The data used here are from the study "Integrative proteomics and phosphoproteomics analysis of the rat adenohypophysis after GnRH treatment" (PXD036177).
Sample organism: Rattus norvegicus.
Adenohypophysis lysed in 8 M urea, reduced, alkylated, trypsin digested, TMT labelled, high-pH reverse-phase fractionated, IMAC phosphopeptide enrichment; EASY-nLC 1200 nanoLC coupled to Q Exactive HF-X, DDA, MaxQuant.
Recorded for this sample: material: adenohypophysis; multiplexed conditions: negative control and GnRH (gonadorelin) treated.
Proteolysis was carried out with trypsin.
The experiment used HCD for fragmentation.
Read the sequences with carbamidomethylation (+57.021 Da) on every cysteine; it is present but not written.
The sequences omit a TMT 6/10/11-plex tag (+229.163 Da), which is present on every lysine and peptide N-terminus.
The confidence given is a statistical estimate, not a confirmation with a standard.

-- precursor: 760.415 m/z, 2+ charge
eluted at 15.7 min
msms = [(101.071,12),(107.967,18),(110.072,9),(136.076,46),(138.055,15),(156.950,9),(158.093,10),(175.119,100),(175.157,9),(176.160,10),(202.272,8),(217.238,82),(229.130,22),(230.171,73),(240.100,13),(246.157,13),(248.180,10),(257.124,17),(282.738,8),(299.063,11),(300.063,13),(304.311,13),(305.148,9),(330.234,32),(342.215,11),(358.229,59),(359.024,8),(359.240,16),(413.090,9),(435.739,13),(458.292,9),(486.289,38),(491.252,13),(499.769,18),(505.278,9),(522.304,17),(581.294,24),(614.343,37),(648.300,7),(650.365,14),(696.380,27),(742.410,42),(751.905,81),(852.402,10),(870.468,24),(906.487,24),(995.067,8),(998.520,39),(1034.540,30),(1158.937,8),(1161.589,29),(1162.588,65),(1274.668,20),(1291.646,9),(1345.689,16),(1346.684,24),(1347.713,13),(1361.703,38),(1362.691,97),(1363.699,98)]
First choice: QQQQQQYLAR
Assignment confidence: 0.99
Close rivals: -
Elemental formula: C62[13C]4H107N20[15N]O20 | Intensity explained: 59% | Backbone bonds with an ion: 9 of 9 | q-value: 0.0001 | Stretches of unproven order: none
Labelled peaks: 175.119 (y1); 246.157 (y2); 359.240 (y3); 522.304 (y4); 650.365 (y5); 906.487 (y7); 1034.540 (y8); 1162.588 (y9); 358.229 (b1); 486.289 (b2); 614.343 (b3); 742.410 (b4); 870.468 (b5); 998.520 (b6); 1161.589 (b7); 1274.668 (b8); 1345.689 (b9); 158.093 (y1-NH3); 229.130 (y2-NH3); 342.215 (y3-NH3); 505.278 (y4-NH3); 330.234 (a1); 458.292 (a2); 751.905 (p-NH3^2); 257.124 (internal QQ); 101.071 (imm Q); 136.076 (imm Y); 230.171 (cleaved tag); 1346.684 (b9 M+1)